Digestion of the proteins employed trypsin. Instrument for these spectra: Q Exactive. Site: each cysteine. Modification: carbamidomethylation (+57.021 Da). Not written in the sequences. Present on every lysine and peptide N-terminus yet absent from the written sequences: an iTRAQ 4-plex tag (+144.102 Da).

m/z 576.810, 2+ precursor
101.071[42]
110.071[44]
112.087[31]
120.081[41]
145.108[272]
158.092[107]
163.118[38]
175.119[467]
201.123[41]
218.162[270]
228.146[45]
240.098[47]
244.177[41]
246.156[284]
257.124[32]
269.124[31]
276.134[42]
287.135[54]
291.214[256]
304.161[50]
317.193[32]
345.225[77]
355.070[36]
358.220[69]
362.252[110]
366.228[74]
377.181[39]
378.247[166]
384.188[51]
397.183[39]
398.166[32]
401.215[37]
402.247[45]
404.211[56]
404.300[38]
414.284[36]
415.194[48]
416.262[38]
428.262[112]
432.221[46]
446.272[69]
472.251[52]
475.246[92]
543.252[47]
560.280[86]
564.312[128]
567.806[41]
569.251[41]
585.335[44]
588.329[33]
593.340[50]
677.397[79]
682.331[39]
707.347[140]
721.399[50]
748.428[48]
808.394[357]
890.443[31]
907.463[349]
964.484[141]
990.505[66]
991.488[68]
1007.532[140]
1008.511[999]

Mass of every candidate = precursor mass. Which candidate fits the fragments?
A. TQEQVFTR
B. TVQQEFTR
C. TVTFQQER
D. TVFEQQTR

(C)
Matched fragment ions of the b and y series: 3 for A, 5 for B, 12 for C and 5 for D.

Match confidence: 0.99
Fragment assignments:
101.071 immonium Q
112.087 immonium R-17
120.081 immonium F
145.108 intact tag
158.092 y1-17
175.119 y1
201.123 int(VT)
218.162 a1
246.156 b1
257.124 int(QQ)
276.134 int(FQ)
287.135 y2-17
304.161 y2
345.225 b2
377.181 int(TFQ)
415.194 y3-17
428.262 b3-18
432.221 y3
446.272 b3
543.252 y4-17
560.280 y4
567.806 prec-18^2+
593.340 b4
707.347 y5
721.399 b5
808.394 y6
890.443 y7-17
907.463 y7